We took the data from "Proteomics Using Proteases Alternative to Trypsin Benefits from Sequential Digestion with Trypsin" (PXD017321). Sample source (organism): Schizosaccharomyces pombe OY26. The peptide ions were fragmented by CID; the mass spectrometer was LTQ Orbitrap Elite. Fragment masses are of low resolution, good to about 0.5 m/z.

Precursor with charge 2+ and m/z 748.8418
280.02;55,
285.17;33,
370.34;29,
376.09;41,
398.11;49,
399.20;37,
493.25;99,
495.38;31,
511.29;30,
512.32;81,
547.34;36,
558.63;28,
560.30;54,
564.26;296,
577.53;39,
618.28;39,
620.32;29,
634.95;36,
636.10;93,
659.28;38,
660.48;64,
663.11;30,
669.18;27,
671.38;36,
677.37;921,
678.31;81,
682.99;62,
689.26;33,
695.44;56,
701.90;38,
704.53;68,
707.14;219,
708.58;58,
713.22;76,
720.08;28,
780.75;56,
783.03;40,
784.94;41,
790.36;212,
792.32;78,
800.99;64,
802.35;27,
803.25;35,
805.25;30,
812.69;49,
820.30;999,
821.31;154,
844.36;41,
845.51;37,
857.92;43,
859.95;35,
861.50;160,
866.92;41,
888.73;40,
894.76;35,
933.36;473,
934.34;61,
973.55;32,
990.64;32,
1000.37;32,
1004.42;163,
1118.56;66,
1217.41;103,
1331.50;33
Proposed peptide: DEMMEAIIANVNF
Certainty: high, 99%
Monoisotopic mass: 1495.6687 Da
Precursor error: +0.2 ppm
Share of listed intensity explained: 72%
Bonds covered: 10 of 12
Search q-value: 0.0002
Precursor neutral mass: 1495.669 Da
Ion assignments: 280.02 is y(2) | 493.25 is y(4) | 564.26 is y(5) | 677.37 is y(6) | 790.36 is y(7) | 861.50 is y(8) | 990.64 is y(9) | 376.09 is b(3) | 636.10 is b(5) | 707.14 is b(6) | 820.30 is b(7) | 933.36 is b(8) | 1004.42 is b(9) | 1118.56 is b(10) | 1217.41 is b(11) | 1331.50 is b(12) | 844.36 is y(8)-NH3 | 973.55 is y(9)-NH3 | 689.26 is b(6)-H2O | 802.35 is b(7)-H2O | 792.32 is a(7) | 678.31 is y(6) M+1 | 821.31 is b(7) M+1 | 934.34 is b(8) M+1